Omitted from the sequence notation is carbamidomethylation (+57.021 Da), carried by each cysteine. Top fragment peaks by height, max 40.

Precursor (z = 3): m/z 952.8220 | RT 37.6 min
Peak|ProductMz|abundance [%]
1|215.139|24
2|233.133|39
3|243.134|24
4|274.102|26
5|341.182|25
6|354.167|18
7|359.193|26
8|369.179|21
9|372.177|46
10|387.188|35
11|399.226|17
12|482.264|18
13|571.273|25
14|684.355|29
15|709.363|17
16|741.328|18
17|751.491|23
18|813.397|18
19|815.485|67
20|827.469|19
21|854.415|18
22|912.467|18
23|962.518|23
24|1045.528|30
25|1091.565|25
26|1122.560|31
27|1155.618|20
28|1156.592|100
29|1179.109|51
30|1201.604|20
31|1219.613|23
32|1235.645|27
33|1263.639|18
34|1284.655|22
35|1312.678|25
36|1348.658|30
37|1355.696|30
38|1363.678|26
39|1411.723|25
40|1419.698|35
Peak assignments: {"y5": 571.273, "y6": 684.355, "y7": 813.397, "y8": 912.467, "y10": 1156.592, "y12": 1312.678, "y13": 1411.723, "y21 2+": 1122.560, "y22 2+": 1179.109, "y23 2+": 1235.645, "b3": 274.102, "b4": 387.188, "b26 2+": 1355.696, "b4-H2O": 369.179, "b5-H2O": 482.264, "a4": 359.193, "int(EI-CO)": 215.139, "int(EI)": 243.134}
Likeliest peptide: ESGLIINNSSHHGVVGVPFVEIYSSSK (probable)
PTMs: none
Theoretical neutral mass: 2855.4454 Da
Precursor error: -0.4 ppm
Matched intensity: 49%
Backbone bonds with an ion: 12 of 26
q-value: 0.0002
Source protein: Uncharacterized protein (pdam_00005321, A0A3M6U3G1)
Position in protein: 548-574
Stretches of unproven order: E1-G3, N7-V14, G16-V17, P18-F19, Y23-S26

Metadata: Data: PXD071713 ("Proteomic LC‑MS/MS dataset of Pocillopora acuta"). This one is from Pocillopora acuta. Recorded for this sample: material: whole larvae (pool of 10); time: stage 4 settler. enzyme=trypsin. MS/MS on Q Exactive HF, fragmentation by HCD.